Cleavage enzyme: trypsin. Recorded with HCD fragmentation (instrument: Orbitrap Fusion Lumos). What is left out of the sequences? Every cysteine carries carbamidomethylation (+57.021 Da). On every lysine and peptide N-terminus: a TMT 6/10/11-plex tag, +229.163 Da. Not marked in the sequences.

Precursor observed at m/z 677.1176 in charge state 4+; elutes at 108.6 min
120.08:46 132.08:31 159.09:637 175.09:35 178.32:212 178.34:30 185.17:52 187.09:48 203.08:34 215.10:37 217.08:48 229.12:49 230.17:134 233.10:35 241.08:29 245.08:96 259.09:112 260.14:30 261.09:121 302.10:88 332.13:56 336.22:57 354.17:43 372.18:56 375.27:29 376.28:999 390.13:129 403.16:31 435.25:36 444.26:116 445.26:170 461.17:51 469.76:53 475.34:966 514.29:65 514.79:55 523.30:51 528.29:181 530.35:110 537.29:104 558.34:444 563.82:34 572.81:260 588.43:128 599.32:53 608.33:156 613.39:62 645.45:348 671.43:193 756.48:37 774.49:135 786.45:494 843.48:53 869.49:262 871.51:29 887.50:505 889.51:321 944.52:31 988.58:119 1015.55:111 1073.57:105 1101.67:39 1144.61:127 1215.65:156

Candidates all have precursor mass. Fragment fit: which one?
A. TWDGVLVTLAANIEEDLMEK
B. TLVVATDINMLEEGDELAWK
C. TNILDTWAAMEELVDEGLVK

C
Matched b and y ions stand at 1 for A, 1 for B and 16 for C.

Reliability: 99%
Ions assigned:
376.28	y1
475.34	y2
588.43	y3
645.45	y4
774.49	y5
889.51	y6
988.58	y7
1101.67	y8
445.26	b2
558.34	b3
671.43	b4
786.45	b5
887.50	b6
1073.57	b7
1144.61	b8
1215.65	b9
756.48	y5-H2O
871.51	y6-H2O
869.49	b6-H2O
530.35	a3
175.09	internal AM-CO
203.08	internal AM
215.10	internal VD
217.08	internal DT
229.12	internal LD
233.10	internal ME-CO
241.08	internal EE-H2O
245.08	internal DE
259.09	internal EE
261.09	internal ME
302.10	internal DEG
332.13	internal AME
354.17	internal EEL-H2O
372.18	internal EEL
390.13	internal MEE
403.16	internal DTW
461.17	internal AMEE
159.09	imm W
230.17	tag ion